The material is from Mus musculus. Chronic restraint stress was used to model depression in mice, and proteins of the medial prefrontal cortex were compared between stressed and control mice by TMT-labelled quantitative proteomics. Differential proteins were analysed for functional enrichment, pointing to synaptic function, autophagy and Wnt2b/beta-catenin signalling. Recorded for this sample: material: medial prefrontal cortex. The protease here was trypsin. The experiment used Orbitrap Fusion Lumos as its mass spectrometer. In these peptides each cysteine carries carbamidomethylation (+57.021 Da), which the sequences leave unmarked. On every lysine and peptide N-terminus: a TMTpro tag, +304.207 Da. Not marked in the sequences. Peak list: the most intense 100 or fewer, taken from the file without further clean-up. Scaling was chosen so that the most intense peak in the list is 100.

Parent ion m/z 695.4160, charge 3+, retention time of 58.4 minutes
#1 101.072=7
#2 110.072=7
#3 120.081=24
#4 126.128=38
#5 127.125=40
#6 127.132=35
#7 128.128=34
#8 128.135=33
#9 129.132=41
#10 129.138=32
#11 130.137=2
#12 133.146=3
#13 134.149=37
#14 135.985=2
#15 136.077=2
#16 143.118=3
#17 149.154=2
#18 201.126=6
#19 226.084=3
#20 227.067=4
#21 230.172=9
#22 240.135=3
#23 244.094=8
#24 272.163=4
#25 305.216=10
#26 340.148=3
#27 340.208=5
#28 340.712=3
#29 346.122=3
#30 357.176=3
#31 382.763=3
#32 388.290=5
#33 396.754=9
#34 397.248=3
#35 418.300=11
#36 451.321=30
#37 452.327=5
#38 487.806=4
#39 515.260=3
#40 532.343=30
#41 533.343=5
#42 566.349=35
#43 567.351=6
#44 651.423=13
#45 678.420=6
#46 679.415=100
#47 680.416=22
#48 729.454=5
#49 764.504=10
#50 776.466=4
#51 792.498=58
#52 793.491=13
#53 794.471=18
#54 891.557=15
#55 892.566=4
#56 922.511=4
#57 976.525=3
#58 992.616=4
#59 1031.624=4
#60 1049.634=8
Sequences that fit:
1. LNFIVTGLQDIDK [99%]
Elemental formula: C83[13C]14H160N18[15N]4O27
Calculated mass: 2083.2174 Da
Organism: Mus musculus
Precursor neutral mass: 2083.226 Da
Order not shown by the fragments: D10-I11
Annotated peaks:
mz,ion
101.072,imm. Q
120.081,imm. F
126.128,reporter
127.125,reporter
127.132,reporter
128.128,reporter
128.135,reporter
129.132,reporter
129.138,reporter
130.137,reporter
133.146,reporter
134.149,reporter
201.126,int VT
244.094,int QD
272.163,int TGL
305.216,tag ion
357.176,int LQD
418.300,b1
451.321,y1
452.327,y1 iso1
532.343,b2
533.343,b2 iso1
566.349,y2
567.351,y2 iso1
651.423,a3
679.415,b3
680.416,b3 iso1
764.504,a4
792.498,b4
794.471,y4
891.557,b5
892.566,b5 iso1
922.511,y5
992.616,b6
1031.624,b7-H2O
1049.634,b7